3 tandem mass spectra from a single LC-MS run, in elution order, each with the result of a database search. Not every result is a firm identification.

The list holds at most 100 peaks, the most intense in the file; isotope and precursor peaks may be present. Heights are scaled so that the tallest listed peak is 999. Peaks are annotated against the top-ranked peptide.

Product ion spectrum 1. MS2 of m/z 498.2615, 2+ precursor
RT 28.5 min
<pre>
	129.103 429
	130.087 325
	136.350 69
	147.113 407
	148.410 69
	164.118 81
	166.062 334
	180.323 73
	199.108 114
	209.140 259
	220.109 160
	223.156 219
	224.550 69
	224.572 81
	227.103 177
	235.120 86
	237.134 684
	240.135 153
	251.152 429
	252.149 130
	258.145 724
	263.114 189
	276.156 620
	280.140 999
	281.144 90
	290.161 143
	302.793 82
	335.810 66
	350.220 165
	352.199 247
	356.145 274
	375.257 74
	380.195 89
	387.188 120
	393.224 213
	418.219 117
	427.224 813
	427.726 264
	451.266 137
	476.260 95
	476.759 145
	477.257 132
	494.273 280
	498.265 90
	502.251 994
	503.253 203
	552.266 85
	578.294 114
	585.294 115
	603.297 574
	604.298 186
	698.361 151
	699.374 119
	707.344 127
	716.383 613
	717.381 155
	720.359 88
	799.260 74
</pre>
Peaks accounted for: none
Matches: none found

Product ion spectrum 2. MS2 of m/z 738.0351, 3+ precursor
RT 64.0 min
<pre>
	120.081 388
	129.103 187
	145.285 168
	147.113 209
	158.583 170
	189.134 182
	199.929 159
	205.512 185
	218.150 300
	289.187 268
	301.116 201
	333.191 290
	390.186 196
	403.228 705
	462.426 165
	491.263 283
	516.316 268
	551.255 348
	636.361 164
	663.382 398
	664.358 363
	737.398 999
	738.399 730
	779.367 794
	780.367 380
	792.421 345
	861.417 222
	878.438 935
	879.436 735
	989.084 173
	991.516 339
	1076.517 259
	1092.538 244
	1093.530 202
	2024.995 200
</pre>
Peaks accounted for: none
Matches: no confident match

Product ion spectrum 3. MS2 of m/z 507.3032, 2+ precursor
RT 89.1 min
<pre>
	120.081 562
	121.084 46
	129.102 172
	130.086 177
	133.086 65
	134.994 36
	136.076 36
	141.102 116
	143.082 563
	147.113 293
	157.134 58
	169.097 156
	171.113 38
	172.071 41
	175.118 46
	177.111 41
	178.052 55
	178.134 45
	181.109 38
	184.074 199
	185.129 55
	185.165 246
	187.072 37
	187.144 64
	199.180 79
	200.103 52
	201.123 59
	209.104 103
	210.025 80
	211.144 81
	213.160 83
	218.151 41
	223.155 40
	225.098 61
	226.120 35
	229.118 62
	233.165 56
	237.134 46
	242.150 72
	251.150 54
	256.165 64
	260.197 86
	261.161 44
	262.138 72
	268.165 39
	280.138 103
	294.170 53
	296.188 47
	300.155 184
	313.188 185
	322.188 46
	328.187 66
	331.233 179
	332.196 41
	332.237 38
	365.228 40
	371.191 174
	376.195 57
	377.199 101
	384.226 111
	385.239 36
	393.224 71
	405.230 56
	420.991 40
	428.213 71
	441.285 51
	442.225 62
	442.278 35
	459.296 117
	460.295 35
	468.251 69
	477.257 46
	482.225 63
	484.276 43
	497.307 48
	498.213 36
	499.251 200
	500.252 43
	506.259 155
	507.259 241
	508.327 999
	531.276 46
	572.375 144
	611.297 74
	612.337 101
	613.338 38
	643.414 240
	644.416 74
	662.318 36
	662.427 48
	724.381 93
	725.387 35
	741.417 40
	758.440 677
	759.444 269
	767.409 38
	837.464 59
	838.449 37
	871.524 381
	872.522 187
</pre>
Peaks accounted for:
147.113	y1 +K
260.197	y2 +I
331.233	y3 +A
428.213	b4
499.251	b5 +A
612.337	b6 +I
129.102	y1-H2O
130.086	y1-NH3
482.225	b5-NH3
332.237	y3 13C
500.252	b5 13C
613.338	b6 13C
Matches:
1. DVNVAIAAIK (medium, 80%)

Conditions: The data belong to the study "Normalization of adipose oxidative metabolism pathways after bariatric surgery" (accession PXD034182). The material is from Homo sapiens. Experimental condition: material: subcutaneous abdominal adipose tissue; clinical group: morbid obesity; time: baseline (at surgery). Cleaved with trypsin. MS/MS on Q Exactive HF, fragmentation by HCD.